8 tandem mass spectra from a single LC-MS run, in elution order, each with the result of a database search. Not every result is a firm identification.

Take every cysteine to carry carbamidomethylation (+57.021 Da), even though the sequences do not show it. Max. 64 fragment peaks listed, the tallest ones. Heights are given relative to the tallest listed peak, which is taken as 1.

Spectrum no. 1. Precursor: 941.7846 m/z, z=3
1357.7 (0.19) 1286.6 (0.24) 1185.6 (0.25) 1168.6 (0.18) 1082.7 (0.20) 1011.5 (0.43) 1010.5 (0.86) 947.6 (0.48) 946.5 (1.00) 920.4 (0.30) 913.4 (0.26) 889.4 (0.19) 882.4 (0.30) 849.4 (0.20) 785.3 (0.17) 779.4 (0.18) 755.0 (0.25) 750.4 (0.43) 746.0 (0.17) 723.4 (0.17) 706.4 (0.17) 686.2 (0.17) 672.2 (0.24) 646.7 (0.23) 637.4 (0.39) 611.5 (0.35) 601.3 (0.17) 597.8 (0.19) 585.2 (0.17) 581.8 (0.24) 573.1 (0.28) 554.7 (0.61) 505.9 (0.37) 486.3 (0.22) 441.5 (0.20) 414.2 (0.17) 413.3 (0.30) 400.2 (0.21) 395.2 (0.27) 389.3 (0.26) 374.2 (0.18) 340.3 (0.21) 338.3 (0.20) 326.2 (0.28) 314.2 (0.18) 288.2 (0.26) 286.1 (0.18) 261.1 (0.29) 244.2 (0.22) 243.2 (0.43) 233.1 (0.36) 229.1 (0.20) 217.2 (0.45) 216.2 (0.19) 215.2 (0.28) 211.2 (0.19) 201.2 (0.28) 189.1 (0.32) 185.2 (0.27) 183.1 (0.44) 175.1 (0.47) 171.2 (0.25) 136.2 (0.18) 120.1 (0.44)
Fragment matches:
| m/z | ion |
|---|---|
| 1010.5 | y8+ |
| 175.1 | y1+ |
| 217.2 | b2+ |
| 120.1 | imm F |
| 750.4 | y6+ |
| 1011.5 | y8+ iso1 |
| 637.4 | y5+ |
| 505.9 | y8++ |
| 189.1 | a2+ |
| 913.4 | y7+ |
| 755.0 | b14++ |
| 211.2 | y3++ |
| 314.2 | b3+ |
| 286.1 | a3+ |
| 1168.6 | y10+ |
| 136.2 | imm Y |
| 585.2 | a6+ or y10++ |
| 746.0 | b14-H2O++ |
Sequences that fit:
* SEPIDANYHAPEIAFSAPYLSEM(ox)VR, 90%
Formula: C126H187N31O41S
Monoisotopic mass: 2822.3221 Da
Bonds covered: 10 of 24

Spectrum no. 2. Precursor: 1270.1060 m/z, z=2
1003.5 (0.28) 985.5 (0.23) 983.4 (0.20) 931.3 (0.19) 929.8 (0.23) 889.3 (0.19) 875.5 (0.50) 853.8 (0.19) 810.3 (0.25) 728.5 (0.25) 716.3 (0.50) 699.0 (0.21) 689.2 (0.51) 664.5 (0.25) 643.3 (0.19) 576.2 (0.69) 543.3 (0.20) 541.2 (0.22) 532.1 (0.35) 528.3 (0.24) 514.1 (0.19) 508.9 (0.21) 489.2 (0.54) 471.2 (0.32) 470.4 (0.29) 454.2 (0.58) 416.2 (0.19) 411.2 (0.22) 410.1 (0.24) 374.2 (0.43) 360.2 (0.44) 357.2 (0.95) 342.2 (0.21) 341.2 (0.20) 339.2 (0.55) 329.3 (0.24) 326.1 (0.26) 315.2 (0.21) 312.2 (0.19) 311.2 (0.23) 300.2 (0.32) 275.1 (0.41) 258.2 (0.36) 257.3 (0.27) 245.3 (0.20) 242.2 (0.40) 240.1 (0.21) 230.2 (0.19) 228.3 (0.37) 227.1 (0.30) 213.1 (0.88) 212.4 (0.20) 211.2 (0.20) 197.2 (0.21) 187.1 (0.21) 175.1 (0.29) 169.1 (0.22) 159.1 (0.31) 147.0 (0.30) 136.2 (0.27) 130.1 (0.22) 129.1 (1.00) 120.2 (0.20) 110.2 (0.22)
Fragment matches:
| m/z | ion |
|---|---|
| 129.1 | y1-H2O+ |
| 357.2 | b3+ |
| 576.2 | y5+ |
| 454.2 | b4+ |
| 339.2 | b3-H2O+ |
| 489.2 | y4+ |
| 689.2 | y6+ |
| 716.3 | b6+ |
| 875.5 | y7+ |
| 374.2 | y3+ |
| 275.1 | y2+ |
| 159.1 | imm W |
| 147.0 | y1+ |
| 1003.5 | y8+ |
| 329.3 | a3+ |
| 985.5 | y8-H2O+ |
| 211.2 | b2-NH3+ |
| 983.4 | b9-H2O+ |
Sequences that fit:
* KVEPFDGDLEDYQQWLSDVQK, 99%
Formula: C114H167N27O39
Monoisotopic mass: 2538.1914 Da
Bonds covered: 11 of 20

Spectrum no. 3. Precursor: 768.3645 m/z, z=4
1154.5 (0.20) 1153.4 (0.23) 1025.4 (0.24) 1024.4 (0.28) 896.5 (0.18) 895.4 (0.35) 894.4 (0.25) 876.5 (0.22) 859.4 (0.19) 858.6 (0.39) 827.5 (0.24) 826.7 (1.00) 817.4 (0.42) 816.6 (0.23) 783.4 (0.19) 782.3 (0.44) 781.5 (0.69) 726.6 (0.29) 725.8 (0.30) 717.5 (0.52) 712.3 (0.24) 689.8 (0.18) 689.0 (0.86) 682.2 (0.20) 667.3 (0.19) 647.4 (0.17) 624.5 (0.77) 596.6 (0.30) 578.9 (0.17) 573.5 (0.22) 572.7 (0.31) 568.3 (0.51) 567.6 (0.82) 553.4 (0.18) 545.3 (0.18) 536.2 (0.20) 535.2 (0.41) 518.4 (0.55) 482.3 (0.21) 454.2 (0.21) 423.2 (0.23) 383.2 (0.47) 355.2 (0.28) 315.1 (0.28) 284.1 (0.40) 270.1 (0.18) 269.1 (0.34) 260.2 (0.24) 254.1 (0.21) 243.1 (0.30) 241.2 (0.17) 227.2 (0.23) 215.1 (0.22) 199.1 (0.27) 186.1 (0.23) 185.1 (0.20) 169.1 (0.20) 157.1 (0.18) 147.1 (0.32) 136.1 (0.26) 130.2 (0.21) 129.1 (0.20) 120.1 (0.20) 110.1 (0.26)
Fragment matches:
| m/z | ion |
|---|---|
| 689.0 | b13++ |
| 567.6 | b11++ |
| 624.5 | b12++ |
| 781.5 | b15++ |
| 518.4 | b10++ |
| 717.5 | b14++ |
| 782.3 | y6+ |
| 858.6 | b17-H2O++ |
| 895.4 | y7+ |
| 269.1 | b2+ |
| 147.1 | y1+ |
| 243.1 | y2-NH3+ |
| 1024.4 | y8+ |
| 110.1 | imm H |
| 136.1 | imm Y |
| 260.2 | y2+ |
| 423.2 | y3+ |
| 1153.4 | y9+ |
| 129.1 | y1-H2O+ |
| 1154.5 | y9+ iso1 |
| 783.4 | y6+ iso1 |
| 667.3 | y5+ |
| 896.5 | y7+ iso1 |
| 578.9 | b17+++ |
| 241.2 | a2+ |
Sequences that fit:
* HMTADAAAHEVIEGQATALEELDDEYLK, 99%
Formula: C131H204N34O49S
Monoisotopic mass: 3069.4237 Da
Bonds covered: 16 of 27

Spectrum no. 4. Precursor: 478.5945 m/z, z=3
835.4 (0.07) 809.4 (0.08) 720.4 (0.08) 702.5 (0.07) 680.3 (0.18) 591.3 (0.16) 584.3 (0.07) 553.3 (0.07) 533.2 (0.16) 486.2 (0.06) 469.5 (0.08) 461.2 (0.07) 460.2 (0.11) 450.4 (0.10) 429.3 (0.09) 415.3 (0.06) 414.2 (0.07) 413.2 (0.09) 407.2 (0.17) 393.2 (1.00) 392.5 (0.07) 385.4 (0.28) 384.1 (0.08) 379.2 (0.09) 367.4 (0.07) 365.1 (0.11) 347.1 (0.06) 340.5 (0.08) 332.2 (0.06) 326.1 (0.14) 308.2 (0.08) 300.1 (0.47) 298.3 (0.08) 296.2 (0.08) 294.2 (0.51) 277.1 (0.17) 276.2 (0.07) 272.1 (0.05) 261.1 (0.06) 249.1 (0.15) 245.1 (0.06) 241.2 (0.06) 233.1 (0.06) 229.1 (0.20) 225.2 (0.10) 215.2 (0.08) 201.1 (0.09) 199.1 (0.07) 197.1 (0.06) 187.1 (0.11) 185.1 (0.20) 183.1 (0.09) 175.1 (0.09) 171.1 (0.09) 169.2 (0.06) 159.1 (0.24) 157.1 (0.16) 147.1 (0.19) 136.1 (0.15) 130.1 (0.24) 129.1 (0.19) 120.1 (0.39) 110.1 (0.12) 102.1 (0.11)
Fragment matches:
| m/z | ion |
|---|---|
| 294.2 | y2+ |
| 300.1 | b3+ |
| 120.1 | imm F |
| 159.1 | imm W |
| 229.1 | b2+ |
| 147.1 | y1+ |
| 407.2 | y3+ |
| 277.1 | y2-NH3+ |
| 591.3 | y5+ |
| 460.2 | y4-H2O+ |
| 413.2 | b4+ |
| 201.1 | a2+ |
| 720.4 | y6+ |
| 296.2 | y5++ |
| 276.2 | y2-H2O+ |
| 835.4 | y7+ |
| 272.1 | a3+ |
Sequences that fit:
* IDAIWDELAIFK, 99%
Formula: C69H104N14O19
Monoisotopic mass: 1432.7602 Da
Bonds covered: 9 of 11

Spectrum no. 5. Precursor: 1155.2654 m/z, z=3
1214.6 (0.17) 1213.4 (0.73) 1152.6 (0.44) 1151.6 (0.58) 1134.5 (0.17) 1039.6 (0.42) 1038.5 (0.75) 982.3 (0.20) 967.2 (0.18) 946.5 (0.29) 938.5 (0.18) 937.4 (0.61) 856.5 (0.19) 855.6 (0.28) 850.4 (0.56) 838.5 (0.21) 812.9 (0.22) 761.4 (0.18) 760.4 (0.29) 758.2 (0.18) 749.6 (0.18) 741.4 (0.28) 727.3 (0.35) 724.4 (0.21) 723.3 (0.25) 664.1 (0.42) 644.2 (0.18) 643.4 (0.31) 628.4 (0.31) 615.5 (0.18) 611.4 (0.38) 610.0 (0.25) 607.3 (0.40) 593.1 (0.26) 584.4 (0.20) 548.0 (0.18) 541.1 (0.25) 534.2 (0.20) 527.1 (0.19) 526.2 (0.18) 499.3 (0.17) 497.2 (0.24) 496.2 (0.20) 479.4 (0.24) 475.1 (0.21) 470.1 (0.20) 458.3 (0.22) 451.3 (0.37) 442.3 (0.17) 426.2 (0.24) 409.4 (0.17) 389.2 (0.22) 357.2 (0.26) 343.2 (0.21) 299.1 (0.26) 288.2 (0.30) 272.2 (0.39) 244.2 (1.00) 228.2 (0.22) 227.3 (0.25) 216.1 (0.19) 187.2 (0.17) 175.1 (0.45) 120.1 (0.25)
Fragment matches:
| m/z | ion |
|---|---|
| 244.2 | a3+ |
| 1038.5 | y9+ |
| 1213.4 | b25++ |
| 937.4 | y8+ |
| 1151.6 | y10+ |
| 850.4 | y7+ |
| 175.1 | y1+ |
| 1152.6 | y10+ iso1 |
| 1039.6 | y9+ iso1 |
| 272.2 | b3+ |
| 451.3 | y3+ |
| 628.4 | b6+ |
| 288.2 | y2+ |
| 741.4 | b7+ |
| 723.3 | b7-H2O+ |
| 120.1 | imm F |
| 938.5 | y8+ iso1 |
| 499.3 | b5+ |
Sequences that fit:
* SIALNELNPGGSNTFVADALTGGILTSGENVYLR, 90%
Formula: C151H243N41O52
Monoisotopic mass: 3462.7631 Da
Bonds covered: 11 of 33

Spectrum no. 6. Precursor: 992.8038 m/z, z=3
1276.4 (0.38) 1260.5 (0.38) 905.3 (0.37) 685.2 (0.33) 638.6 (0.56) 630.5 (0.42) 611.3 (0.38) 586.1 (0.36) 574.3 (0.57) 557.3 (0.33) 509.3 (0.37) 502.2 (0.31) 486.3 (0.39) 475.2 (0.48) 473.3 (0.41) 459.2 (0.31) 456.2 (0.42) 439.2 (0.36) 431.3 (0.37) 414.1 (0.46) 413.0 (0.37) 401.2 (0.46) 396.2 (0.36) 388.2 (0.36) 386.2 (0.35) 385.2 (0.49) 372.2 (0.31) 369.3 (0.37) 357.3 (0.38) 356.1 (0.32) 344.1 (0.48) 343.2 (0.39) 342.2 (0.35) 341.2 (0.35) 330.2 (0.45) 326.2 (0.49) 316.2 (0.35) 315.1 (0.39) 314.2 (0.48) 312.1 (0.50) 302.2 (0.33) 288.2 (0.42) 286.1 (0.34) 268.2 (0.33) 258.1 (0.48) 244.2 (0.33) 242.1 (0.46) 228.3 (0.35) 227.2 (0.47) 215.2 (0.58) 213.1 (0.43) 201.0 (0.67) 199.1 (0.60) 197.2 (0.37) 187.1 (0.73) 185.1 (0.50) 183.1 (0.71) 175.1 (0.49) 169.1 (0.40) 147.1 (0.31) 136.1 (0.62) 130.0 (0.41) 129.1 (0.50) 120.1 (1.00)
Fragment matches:
| m/z | ion |
|---|---|
| 120.1 | imm F |
| 136.1 | imm Y |
| 574.3 | y6+ |
| 475.2 | y5+ |
| 258.1 | b3+ |
| 414.1 | b5+ |
| 242.1 | y2-H2O+ |
| 1276.4 | y12+ |
| 388.2 | y4+ |
| 147.1 | y1+ |
Sequences that fit:
* ASVGVMAEGEYTFGTAEPEEM(ox)TVVSGALK, 50%
* ASVGVM(ox)AEGEYTFGTAEPEEMTVVSGALK, 40%

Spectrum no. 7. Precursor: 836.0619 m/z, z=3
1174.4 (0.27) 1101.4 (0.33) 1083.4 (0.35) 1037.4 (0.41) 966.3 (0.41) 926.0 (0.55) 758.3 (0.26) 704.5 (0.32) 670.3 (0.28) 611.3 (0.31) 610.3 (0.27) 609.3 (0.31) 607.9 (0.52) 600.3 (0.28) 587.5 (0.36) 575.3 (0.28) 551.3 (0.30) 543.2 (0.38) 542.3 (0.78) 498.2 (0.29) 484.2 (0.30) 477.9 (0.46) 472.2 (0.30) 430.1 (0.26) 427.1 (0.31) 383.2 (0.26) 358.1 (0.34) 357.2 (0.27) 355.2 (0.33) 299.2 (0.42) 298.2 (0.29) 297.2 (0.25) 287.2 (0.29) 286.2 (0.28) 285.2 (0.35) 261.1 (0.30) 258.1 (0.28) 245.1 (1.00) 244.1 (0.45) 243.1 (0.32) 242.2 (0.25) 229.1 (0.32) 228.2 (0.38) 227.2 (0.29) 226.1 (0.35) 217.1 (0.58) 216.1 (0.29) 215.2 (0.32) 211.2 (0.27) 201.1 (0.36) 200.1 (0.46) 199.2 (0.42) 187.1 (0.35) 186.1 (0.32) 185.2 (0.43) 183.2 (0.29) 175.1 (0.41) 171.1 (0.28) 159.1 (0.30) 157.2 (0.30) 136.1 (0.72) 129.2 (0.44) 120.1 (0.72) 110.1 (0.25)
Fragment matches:
| m/z | ion |
|---|---|
| 245.1 | b2+ |
| 120.1 | imm F |
| 217.1 | a2+ |
| 926.0 | y16++ |
| 175.1 | y1+ |
| 966.3 | y8+ or b17++ |
| 1037.4 | y9+ |
| 358.1 | b3+ |
| 704.5 | y6+ |
| 472.2 | b4+ |
| 157.2 | y1-H2O+ |
| 575.3 | y5+ |
| 1174.4 | y10+ |
| 110.1 | imm H |
Sequences that fit:
* DEINAIMEDTLSHAFDEIVTSR, 99%
Formula: C106H168N28O40S
Monoisotopic mass: 2505.1693 Da
Bonds covered: 9 of 21

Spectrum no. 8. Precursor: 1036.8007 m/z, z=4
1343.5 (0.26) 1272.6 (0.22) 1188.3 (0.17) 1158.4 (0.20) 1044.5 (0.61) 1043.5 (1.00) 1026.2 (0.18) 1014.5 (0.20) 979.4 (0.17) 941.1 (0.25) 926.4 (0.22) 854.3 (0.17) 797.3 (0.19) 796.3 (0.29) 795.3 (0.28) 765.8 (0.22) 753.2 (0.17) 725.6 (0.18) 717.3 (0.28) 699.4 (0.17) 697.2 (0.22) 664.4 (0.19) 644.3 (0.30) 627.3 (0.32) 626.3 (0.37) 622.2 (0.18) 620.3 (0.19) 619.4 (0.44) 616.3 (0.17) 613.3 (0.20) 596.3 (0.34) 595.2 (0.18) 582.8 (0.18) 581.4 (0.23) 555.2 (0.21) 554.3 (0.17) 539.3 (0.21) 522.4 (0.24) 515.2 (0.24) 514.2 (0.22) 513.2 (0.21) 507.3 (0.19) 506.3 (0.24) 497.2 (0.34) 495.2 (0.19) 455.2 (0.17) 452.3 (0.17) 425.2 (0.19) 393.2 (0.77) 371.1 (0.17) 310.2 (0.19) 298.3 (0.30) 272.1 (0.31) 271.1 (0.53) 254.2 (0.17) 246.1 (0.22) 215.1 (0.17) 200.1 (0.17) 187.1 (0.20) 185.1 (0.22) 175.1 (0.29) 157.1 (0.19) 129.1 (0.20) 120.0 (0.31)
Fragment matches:
| m/z | ion |
|---|---|
| 1043.5 | y9+ |
| 393.2 | y3+ |
| 1044.5 | y9+ iso1 |
| 619.4 | y5+ |
| 497.2 | b6-NH3+ |
| 596.3 | b7-NH3+ |
| 120.0 | imm F |
| 796.3 | b9-NH3+ |
| 175.1 | y1+ |
| 506.3 | y4+ |
| 522.4 | y9++ |
| 246.1 | y2+ |
| 1272.6 | y11+ |
| 514.2 | b6+ |
| 926.4 | b10+ |
| 613.3 | b7+ |
| 129.1 | b2+ |
| 157.1 | y1-H2O+ |
| 310.2 | y5++ |
| 797.3 | b9-NH3+ iso1 |
| 620.3 | y5+ iso1 |
| 595.2 | b7-H2O+ |
| 215.1 | a3+ |
Sequences that fit:
* AGNTGLVTVLAGQM(ox)PAEYQTIASAIITLANDPNNVLIFAR, 90%
Formula: C183H299N49O58S
Monoisotopic mass: 4143.1674 Da
Bonds covered: 11 of 39

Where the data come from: Taxonomy: Salmonella phage SPN3US. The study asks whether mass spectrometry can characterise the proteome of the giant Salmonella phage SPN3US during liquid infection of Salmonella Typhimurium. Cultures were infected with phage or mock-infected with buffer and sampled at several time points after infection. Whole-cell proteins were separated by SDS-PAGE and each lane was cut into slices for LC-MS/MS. The protease here was trypsin. Acquisition was done on Orbitrap Fusion Lumos. Fragment m/z values are accurate only to about 0.5.